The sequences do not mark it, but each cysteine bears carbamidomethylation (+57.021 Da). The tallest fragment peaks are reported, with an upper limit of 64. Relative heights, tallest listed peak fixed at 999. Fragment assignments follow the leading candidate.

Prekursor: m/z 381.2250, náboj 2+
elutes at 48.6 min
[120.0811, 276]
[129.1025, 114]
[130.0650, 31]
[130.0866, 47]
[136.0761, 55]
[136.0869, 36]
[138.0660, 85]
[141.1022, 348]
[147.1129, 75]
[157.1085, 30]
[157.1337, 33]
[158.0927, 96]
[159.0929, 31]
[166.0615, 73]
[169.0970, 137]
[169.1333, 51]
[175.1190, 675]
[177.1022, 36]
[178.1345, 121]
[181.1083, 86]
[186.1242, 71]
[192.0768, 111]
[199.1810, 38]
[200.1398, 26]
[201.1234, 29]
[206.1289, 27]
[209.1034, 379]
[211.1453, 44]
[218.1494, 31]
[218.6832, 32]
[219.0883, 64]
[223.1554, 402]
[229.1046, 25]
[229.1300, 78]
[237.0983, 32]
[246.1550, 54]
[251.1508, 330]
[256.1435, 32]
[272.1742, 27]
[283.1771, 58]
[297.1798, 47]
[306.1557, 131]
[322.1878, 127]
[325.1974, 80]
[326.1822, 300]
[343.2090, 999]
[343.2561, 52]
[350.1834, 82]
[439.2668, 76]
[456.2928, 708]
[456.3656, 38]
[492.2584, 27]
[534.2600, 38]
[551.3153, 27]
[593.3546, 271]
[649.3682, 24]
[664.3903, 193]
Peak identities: a2 = 141.10, y1-18 = 157.11, y1-17 = 158.09, b2 = 169.10, y1 = 175.12, int. AH-28 = 181.11, int. AH = 209.10, int. LP = 211.15, int. HL-28 = 223.16, y2-17 = 229.13, y2 = 246.16, int. HL = 251.15, y5^2 = 297.18, b3 = 306.16, int. AHL = 322.19, y3-18 = 325.20, y3-17 = 326.18, y3 = 343.21, y4-17 = 439.27, y4 = 456.29, y5 = 593.35, y6 = 664.39
Candidate: PAHLPAR
Posterior probability: 99%
Elemental formula: C34H56N12O8 | Calculated mass: 760.4344 Da | Intensity explained: 74% | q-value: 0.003 | Protein: Quinone-dependent D-lactate dehydrogenase (dld, B4ETB6) | Species: Proteus mirabilis | Precursor neutral mass: 760.435 Da | Residues the ladder does not order: none

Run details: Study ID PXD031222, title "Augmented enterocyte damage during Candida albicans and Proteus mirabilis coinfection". The study covers Candida albicans and Proteus mirabilis HI4320. The study asks why coinfection of enterocytes with Candida albicans and Proteus mirabilis causes more host cell damage than either microbe alone. For proteomics, P. mirabilis was grown in plain cell culture medium (KBM) or in Candida-conditioned KBM (CCM) for 5 h. Bacterial pellets (proteome) and supernatants (secretome) were analysed to compare hemolysin HpmA abundance. Sample conditions: strain: HI4320; medium: KBM cell culture medium; treatment: none (unconditioned medium); time: 5 h. The proteins were cleaved with trypsin. Note that the instrument was Q Exactive HF.